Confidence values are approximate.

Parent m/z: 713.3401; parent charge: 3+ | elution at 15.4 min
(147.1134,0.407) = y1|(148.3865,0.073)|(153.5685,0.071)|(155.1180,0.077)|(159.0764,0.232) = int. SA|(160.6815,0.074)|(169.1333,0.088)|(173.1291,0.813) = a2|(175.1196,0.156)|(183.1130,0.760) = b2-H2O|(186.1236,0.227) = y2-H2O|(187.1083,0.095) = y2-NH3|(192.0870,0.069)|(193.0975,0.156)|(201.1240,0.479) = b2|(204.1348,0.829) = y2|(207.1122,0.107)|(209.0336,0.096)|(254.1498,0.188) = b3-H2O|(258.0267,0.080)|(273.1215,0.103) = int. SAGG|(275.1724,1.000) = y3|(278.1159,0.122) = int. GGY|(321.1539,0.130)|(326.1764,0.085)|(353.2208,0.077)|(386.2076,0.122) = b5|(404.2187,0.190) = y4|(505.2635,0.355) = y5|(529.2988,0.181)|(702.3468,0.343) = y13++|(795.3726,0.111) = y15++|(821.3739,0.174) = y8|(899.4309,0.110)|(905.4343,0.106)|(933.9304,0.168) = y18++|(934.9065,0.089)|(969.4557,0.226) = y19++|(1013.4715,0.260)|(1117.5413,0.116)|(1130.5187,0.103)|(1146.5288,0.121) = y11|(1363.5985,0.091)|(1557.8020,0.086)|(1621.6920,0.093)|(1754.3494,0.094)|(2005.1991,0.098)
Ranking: {"ISAGGYADTRPVESNDTEAGK": "99%"}
Mass error: +2.9 ppm | Matched intensity: 72% | Backbone bonds with an ion: 12 of 20 | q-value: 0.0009 | Protein match: OmpA-like domain-containing protein (NITMOv2_2507, A0A0K2GD97) | Protein positions: 470-490 | Peptide ends: one end was not made by the enzyme | Order taken from the database: I1-S2, A7-D8, T9-R10, P11-E13, S14-D16

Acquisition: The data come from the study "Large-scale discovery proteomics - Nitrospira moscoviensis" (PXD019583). Organism of origin: Nitrospira moscoviensis. Conditions of this sample: strain: M-1; genome: NZ_CP011801.1; material: cells; medium: NOB mineral salts medium with nitrite; setting: membrane bioreactor, steady state; extract: membrane protein fraction (DDM solubilised). Proteins were digested with trypsin. Data acquired on Q Exactive.